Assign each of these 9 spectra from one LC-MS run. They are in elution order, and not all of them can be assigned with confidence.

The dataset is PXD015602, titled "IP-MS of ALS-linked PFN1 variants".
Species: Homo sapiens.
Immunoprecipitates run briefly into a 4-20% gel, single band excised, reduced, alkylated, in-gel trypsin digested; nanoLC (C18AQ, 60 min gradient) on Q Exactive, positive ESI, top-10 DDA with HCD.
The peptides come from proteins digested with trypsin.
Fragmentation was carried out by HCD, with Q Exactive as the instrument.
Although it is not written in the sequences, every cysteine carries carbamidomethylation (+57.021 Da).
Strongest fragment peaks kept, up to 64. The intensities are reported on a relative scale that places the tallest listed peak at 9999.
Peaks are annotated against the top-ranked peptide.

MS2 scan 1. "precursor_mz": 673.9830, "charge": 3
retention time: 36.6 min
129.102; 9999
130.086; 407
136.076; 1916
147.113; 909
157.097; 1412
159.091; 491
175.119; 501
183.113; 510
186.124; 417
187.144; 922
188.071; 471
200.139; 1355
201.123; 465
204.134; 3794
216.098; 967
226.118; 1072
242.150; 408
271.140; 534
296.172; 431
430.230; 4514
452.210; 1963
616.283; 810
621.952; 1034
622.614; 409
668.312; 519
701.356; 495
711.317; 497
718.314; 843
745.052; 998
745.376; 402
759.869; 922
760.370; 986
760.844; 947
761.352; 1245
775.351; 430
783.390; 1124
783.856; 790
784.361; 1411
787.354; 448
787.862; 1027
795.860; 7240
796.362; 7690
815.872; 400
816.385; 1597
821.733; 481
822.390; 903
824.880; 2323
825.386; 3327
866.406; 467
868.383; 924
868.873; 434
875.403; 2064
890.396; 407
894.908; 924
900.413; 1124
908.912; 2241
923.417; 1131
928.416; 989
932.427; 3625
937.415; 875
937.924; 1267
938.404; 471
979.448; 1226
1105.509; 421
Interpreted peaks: -
Top candidate: no peptide assigned

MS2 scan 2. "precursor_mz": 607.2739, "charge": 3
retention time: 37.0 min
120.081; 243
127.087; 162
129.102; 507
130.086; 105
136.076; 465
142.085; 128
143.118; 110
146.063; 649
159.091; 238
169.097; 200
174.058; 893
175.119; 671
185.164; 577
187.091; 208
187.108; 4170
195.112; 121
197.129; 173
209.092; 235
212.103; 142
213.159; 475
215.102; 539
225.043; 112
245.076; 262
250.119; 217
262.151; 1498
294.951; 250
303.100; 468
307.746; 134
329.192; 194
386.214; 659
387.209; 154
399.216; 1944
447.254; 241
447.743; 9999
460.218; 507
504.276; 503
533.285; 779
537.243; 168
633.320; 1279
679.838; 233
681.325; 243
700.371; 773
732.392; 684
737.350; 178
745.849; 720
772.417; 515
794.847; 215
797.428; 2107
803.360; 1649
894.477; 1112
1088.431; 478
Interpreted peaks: 136.076 (Imm-Y); 175.119 (y1); 187.108 (a2); 215.102 (b2); 262.151 (y2); 504.276 (y4); 633.320 (y5); 732.392 (y6); 745.849 (y12++); 794.847 (y13-NH3++); 803.360 (y13++); 1088.431 (b9)
Top candidate: DVDEAYMNKVELESR + a sodium ion in place of a proton (+21.982 Da) (site open) - 90%

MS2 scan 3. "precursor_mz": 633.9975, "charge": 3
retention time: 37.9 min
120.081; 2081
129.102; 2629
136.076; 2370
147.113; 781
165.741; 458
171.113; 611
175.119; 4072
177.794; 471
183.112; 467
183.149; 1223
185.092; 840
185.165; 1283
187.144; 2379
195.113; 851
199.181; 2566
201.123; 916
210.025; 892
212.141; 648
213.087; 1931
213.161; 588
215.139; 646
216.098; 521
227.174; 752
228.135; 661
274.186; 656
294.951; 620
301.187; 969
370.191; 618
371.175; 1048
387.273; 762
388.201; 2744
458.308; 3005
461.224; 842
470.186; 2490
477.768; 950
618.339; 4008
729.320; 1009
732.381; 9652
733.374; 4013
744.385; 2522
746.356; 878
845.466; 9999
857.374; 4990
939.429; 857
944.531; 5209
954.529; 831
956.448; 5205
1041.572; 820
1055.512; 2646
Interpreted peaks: 175.119 (y1); 185.092 (PD-CO internal); 185.165 (VI-CO internal); 213.087 (PD internal); 213.161 (VI internal); 228.135 (QV internal); 274.186 (y2); 370.191 (b3-H2O); 371.175 (b3-NH3); 387.273 (y3); 388.201 (b3); 458.308 (y4); 470.186 (QPDQ[+0.9840] internal); 618.339 (y5); 729.320 (b6); 732.381 (y6); 845.466 (y7); 857.374 (b7); 939.429 (b8-NH3); 944.531 (y8); 956.448 (b8); 1055.512 (b9)
Top candidate: KMQPDQ[+0.9840]QVVINCAIVR - 90%; alternatively KMQPDQQ[+0.9840]VVINCAIVR - 5%
Positional isomers that this scan does not fully resolve.

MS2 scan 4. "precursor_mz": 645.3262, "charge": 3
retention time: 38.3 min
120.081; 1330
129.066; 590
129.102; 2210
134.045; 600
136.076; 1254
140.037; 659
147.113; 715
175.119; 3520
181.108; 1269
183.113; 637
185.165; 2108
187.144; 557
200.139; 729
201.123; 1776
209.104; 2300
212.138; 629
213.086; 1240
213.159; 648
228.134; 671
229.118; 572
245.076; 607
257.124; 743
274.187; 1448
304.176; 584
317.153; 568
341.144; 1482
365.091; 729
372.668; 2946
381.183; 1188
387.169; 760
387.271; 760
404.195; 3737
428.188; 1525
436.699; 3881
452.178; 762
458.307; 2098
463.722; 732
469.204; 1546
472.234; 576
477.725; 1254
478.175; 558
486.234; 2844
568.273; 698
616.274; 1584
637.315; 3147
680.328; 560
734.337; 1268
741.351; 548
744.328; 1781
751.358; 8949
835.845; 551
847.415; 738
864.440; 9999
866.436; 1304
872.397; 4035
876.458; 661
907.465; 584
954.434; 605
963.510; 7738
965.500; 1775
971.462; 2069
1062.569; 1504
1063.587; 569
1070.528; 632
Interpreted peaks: 120.081 (Imm-F); 129.102 (y1-H2O); 147.113 (y1); 185.165 (LV-CO internal); 201.123 (y4-NH3++); 213.159 (LV internal); 428.188 (y8-NH3++); 436.699 (y8++); 477.725 (y9-NH3++); 486.234 (y9++); 734.337 (b7-NH3); 751.358 (b7); 847.415 (b8-NH3); 864.440 (b8); 872.397 (y8); 954.434 (y9-NH3); 963.510 (b9); 971.462 (y9); 1062.569 (b10); 1070.528 (y10)
Top candidate: KSTGFETLVVTSEDGITK plus a sodium ion in place of a proton (+21.982 Da), site not determined - 40%

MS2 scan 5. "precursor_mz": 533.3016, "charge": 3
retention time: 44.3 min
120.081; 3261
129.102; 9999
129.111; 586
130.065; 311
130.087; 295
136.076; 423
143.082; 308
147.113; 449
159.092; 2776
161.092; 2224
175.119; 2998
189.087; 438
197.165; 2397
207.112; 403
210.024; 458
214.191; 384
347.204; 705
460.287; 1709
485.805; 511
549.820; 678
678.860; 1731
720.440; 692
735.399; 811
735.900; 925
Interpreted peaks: 120.081 (Imm-F); 175.119 (y1); 214.191 (a2); 347.204 (y3); 460.287 (y4); 549.820 (y9++); 678.860 (y11++); 720.440 (y6); 735.399 (y12++); 735.900 (y12++ iso1)
Top candidate: KIEEIKDFLLTAR with a sodium ion in place of a proton (+21.982 Da) (unlocalised) - 90%

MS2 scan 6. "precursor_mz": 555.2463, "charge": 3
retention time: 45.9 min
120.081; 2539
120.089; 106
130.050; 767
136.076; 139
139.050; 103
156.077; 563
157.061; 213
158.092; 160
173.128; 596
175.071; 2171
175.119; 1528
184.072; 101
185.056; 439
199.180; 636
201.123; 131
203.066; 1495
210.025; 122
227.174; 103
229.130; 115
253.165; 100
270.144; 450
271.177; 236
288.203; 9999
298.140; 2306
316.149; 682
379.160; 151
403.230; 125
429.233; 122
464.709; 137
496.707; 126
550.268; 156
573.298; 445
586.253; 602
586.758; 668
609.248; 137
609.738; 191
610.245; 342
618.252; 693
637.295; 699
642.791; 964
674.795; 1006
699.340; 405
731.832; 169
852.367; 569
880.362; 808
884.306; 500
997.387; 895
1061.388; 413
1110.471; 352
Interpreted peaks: 120.081 (Imm-F); 158.092 (y1-NH3); 173.128 (SL-CO internal); 175.071 (a2); 175.119 (y1); 185.056 (b2-H2O); 199.180 (LL-CO internal); 201.123 (SL internal); 203.066 (b2); 227.174 (LL internal); 271.177 (y2-NH3); 288.203 (y2); 298.140 (b3-H2O); 316.149 (b3); 403.230 (y3); 429.233 (b4); 464.709 (y8-CH4SO++); 496.707 (y8++); 550.268 (y4); 573.298 (y5-CH4SO); 586.253 (y10-CH4SO++); 586.758 (y10-CH4SO++ iso1); 609.248 (y10-H2O++); 609.738 (y10-NH3++); 618.252 (y10++); 637.295 (y5); 642.791 (y11-CH4SO++); 674.795 (y11++); 852.367 (a8); 880.362 (b8)
Top candidate: DSLLQDGEFSM[+15.9949]DLR, carrying a sodium ion in place of a proton (+21.982 Da) at an undetermined site - 90%

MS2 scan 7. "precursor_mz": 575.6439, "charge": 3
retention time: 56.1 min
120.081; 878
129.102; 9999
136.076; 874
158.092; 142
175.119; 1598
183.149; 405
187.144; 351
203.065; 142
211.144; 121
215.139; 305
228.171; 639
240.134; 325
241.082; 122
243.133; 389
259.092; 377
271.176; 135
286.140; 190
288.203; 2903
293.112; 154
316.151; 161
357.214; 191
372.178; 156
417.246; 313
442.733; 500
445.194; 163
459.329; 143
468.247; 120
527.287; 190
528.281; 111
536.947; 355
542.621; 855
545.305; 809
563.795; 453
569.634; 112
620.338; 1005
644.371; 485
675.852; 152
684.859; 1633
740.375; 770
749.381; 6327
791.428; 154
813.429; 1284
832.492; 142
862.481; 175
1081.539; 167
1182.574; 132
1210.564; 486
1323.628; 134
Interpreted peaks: 120.081 (Imm-F); 158.092 (y1-NH3); 175.119 (y1); 211.144 (b2-NH3); 215.139 (EI-CO internal); 228.171 (b2); 241.082 (EE-H2O internal); 243.133 (EI internal); 259.092 (EE internal); 271.176 (y2-NH3); 288.203 (y2); 357.214 (b3); 372.178 (EEI internal); 417.246 (y3); 468.247 (b4-H2O); 527.287 (y4-H2O); 528.281 (y4-NH3); 542.621 (y13+++); 545.305 (y4); 563.795 (y9++); 569.634 (parent-H2O+++); 620.338 (y10++); 644.371 (y5); 675.852 (y11-H2O++); 684.859 (y11++); 740.375 (y12-H2O++); 749.381 (y12++); 813.429 (y13++); 862.481 (y7)
Top candidate: VKEEIIEAFVQELR and a sodium ion in place of a proton (+21.982 Da), position not fixed by the fragments - 90%

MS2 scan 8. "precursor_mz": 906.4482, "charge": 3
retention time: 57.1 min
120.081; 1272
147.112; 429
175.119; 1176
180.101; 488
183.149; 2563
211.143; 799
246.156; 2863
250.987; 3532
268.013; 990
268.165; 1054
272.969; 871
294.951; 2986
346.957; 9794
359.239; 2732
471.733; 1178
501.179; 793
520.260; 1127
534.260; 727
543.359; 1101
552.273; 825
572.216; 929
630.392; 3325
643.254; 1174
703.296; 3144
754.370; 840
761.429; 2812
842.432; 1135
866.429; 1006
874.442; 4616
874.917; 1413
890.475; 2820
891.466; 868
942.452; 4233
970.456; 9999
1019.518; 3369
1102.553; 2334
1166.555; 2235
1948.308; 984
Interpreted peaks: 175.119 (y1); 183.149 (PL-CO internal); 211.143 (PL internal); 246.156 (y2); 268.165 (GPL internal); 359.239 (y3); 534.260 (b11++); 543.359 (y5); 630.392 (y6); 703.296 (b7); 761.429 (y7); 874.442 (y17++); 890.475 (y8); 970.456 (b10); 1019.518 (y9); 1102.553 (y10-CH4SO); 1166.555 (y10)
Top candidate: TDTGRGN[+0.9840]GPLPLGGSGLM[+15.9949]EEMSALLAR - 80%

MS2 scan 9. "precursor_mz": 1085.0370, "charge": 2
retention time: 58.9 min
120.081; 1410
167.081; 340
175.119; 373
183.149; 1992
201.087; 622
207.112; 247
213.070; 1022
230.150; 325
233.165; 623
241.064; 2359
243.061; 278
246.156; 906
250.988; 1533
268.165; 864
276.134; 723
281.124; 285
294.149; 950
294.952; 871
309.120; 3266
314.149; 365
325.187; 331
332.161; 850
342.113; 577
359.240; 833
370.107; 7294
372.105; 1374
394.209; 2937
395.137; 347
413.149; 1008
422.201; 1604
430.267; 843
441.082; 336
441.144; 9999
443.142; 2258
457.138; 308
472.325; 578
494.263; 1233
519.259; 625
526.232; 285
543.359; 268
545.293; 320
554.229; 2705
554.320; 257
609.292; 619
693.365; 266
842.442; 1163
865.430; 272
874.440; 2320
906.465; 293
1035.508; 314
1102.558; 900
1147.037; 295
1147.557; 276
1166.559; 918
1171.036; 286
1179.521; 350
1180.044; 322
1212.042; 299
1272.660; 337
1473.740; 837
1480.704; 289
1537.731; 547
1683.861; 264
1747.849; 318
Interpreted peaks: 175.119 (y1); 246.156 (y2); 268.165 (GPL internal); 281.124 (a4); 309.120 (b4); 325.187 (PLGG internal); 359.240 (y3); 394.209 (a5); 422.201 (b5); 472.325 (y4); 519.259 (b6); 543.359 (y5); 842.442 (y17-CH4SO++); 865.430 (y17-H2O++); 874.440 (y17++); 906.465 (y8); 1035.508 (y9); 1102.558 (y10-CH4SO); 1166.559 (y10); 1272.660 (y12-CH4SO); 1473.740 (y15-CH4SO); 1480.704 (y14); 1537.731 (y15); 1683.861 (y17-CH4SO); 1747.849 (y17)
Top candidate: GN[-17.0265]GPLPLGGSGLMEEM[+15.9949]SALLAR - 70%